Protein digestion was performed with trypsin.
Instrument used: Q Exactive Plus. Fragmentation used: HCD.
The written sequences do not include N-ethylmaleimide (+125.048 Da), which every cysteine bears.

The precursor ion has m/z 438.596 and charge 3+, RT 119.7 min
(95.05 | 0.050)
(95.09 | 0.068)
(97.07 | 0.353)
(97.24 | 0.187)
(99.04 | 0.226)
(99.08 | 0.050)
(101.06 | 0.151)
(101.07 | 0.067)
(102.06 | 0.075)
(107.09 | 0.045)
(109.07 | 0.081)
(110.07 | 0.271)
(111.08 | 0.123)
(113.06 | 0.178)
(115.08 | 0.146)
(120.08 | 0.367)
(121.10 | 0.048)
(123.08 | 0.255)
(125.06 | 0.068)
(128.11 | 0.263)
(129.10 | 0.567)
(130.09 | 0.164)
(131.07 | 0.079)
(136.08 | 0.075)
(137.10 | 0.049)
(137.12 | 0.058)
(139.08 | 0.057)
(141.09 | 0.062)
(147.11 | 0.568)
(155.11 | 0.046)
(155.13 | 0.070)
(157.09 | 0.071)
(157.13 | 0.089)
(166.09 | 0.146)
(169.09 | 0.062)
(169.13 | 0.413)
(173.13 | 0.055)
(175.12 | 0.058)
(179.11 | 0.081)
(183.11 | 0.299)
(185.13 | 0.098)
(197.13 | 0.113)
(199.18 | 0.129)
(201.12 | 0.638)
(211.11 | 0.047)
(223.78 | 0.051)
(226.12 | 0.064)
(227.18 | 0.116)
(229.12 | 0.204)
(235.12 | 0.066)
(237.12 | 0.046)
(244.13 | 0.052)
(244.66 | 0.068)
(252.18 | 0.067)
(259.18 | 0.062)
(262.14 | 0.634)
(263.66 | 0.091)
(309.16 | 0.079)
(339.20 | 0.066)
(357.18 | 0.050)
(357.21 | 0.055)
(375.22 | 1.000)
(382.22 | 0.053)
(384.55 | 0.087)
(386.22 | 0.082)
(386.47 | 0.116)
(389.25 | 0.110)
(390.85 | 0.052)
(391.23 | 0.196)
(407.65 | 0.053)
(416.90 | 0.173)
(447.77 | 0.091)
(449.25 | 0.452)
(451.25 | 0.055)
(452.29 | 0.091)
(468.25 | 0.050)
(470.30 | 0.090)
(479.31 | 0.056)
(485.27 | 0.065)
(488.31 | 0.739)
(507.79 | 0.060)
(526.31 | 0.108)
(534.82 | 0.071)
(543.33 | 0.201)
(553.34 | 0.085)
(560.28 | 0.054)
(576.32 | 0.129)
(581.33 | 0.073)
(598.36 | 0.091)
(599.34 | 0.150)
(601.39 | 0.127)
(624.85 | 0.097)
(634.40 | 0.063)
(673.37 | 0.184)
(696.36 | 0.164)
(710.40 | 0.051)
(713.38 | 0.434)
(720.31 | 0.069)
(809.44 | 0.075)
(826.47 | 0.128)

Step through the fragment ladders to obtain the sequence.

Precursor m/z 438.596, charge 3+, neutral mass 1312.766 Da.

The y series goes from the C-terminus, and its starting value is water plus a proton (19.018):
y1 147.11: +128.09 = K
y2 262.14: +115.03 = D
y3 375.22: +113.08 = L/I
y4 488.31: +113.09 = L/I
y5 601.39: +113.08 = L/I
Subtracting the last y ion from MH+: 712.38 = a gap that this step does not resolve

b series read N-terminus first; origin at a proton (1.007):
b2 229.12: +228.11 = a gap consistent with D + L/I, or E + V, or M + P
b3 357.21: +128.09 = K
b4 470.30: +113.09 = L/I
b5 599.34: +129.04 = E
b6 713.38: +114.04 = N
b7 826.47: +113.09 = L/I

Together the steps give [228.11]KLENLLLDK, with each open stretch written as its mass. L = Leu or Ile.

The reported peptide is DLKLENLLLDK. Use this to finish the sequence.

228.11 Da is DL, whose residues add up to 228.111.
Total: 1312.760 Da calculated, 1312.766 Da from the precursor.

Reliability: confident, 99%
Peak identities: 147.11: y1, 262.14: y2, 375.22: y3, 488.31: y4, 244.66: y4++, 601.39: y5, 543.33: y9++, 229.12: b2, 357.21: b3, 470.30: b4, 599.34: b5, 713.38: b6, 826.47: b7, 129.10: y1-H2O, 130.09: y1-NH3, 244.13: y2-H2O, 534.82: y9-NH3++, 211.11: b2-H2O, 339.20: b3-H2O, 452.29: b4-H2O, 581.33: b5-H2O, 696.36: b6-NH3, 809.44: b7-NH3, 201.12: a2, 357.18: internal LEN, 485.27: internal KLEN, 102.06: immonium E